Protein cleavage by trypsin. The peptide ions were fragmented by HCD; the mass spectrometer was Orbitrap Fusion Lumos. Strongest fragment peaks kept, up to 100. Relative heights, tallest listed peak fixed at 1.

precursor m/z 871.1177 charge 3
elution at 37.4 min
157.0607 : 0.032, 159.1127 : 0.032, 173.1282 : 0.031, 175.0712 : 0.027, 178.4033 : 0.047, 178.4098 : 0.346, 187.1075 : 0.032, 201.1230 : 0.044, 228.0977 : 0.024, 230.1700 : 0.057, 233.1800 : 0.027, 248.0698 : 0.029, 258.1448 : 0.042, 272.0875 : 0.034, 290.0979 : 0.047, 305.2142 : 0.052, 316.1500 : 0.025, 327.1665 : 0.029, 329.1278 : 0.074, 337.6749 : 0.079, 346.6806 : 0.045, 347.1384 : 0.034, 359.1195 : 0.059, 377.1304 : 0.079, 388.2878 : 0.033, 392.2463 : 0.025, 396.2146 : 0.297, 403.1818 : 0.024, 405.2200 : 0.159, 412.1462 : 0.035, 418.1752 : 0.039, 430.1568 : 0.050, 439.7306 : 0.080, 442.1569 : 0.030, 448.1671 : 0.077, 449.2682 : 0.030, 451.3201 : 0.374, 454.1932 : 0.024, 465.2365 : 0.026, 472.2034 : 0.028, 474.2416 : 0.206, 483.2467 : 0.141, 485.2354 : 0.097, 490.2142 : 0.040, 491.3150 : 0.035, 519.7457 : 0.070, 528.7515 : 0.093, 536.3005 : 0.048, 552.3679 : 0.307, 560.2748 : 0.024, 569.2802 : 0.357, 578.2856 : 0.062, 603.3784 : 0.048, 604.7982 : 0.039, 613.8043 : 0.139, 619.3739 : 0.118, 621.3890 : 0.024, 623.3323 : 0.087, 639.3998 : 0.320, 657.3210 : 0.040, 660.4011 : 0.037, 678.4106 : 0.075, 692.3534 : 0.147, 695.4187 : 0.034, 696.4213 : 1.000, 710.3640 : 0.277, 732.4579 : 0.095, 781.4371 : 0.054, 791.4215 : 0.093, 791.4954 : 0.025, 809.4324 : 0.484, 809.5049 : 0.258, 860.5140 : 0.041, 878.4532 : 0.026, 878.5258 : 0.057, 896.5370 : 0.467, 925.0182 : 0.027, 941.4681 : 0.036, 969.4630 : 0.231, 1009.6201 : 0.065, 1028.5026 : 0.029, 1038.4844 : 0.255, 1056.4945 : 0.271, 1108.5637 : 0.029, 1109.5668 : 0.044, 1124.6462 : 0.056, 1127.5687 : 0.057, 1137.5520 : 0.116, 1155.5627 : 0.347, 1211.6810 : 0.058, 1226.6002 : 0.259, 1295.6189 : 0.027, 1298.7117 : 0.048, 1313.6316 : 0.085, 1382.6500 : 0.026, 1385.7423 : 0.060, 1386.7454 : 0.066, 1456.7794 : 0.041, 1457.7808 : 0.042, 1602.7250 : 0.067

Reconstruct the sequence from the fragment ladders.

For precursor m/z 871.1177 and charge 3+: neutral mass 2610.331 Da.

y ladder as read from the C-terminus, with water plus a proton (19.018) as the base:
y1 451.3201: +432.3023 = K(+304.21)
y2 552.3679: +101.0478 = T
y3 639.3998: +87.0319 = S
y4 696.4213: +57.0215 = G
y5 809.5049: +113.0836 = L/I
y6 896.5370: +87.0321 = S
y7 1009.6201: +113.0831 = L/I
y8 1124.6462: +115.0261 = D
y9 1211.6810: +87.0348 = S
y10 1298.7117: +87.0307 = S
y11 1385.7423: +87.0306 = S
y12 1456.7794: +71.0371 = A
Interval from the last y ion to the full peptide (MH+): 1154.56 = a stretch that the mass alone does not identify

Stepping through the b ions from the N-terminus, beginning from a proton (1.007):
b2 449.2682: +448.2609 = possibly G + S, after taking off the terminal +304.21 (order not shown)
b3 536.3005: +87.0323 = S
b4 623.3323: +87.0318 = S
b5 710.3640: +87.0317 = S
b6 809.4324: +99.0684 = V
b7 969.4630: +160.0306 = C(+57.02)
b8 1056.4945: +87.0315 = S
b9 1155.5627: +99.0682 = V
b10 1226.6002: +71.0375 = A
b11 1313.6316: +87.0314 = S
b? 1602.7250: +289.0934 = a stretch that the mass alone does not identify

The steps fix <448.2609>SSSVC[Carbamidomethyl]SVASSSDLSLGSTK[TMTpro], where a mass stands for residues that they leave open. I and L are not distinguished.

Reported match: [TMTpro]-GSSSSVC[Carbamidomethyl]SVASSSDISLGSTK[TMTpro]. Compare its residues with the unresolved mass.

- [TMTpro]-GS: calculated 448.261, observed 448.2609
The whole peptide comes to 2610.330 Da, against 2610.331 measured.

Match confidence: near certain
Fragment annotation: {"696.4213": "y4", "809.4324": "b6", "896.5370": "y6", "451.3201": "y1", "1155.5627": "b9", "639.3998": "y3", "552.3679": "y2", "710.3640": "b5", "1056.4945": "b8", "1226.6002": "b10", "809.5049": "y5", "1038.4844": "b8-H2O", "969.4630": "b7", "692.3534": "b5-H2O", "1137.5520": "b9-H2O", "791.4215": "b6-H2O", "623.3323": "b4", "1313.6316": "b11", "377.1304": "int SSSD", "678.4106": "y4-H2O", "329.1278": "int SVC[Carbamidomethyl]-H2O", "1602.7250": "b14", "1386.7454": "y11 isotope", "1009.6201": "y7", "1385.7423": "y11", "1211.6810": "y9", "878.5258": "y6-H2O", "1127.5687": "a9", "1124.6462": "y8", "781.4371": "a6", "305.2142": "whole tag", "1298.7117": "y10", "536.3005": "b3", "290.0979": "int SSD", "201.1230": "int IS", "1457.7808": "y12 isotope", "258.1448": "int SVA", "1456.7794": "y12", "418.1752": "int C[Carbamidomethyl]SVA", "941.4681": "a7", "347.1384": "int SVC[Carbamidomethyl]", "272.0875": "int SSD-H2O", "187.1075": "int SV", "159.1127": "int SV-CO", "157.0607": "int SS-H2O", "173.1282": "int IS-CO", "449.2682": "b2", "1028.5026": "a8", "248.0698": "int C[Carbamidomethyl]S", "175.0712": "int SS", "1295.6189": "b11-H2O", "1382.6500": "b12-H2O", "316.1500": "int SDI", "791.4954": "y5-H2O", "403.1818": "int SSDI", "621.3890": "y3-H2O"}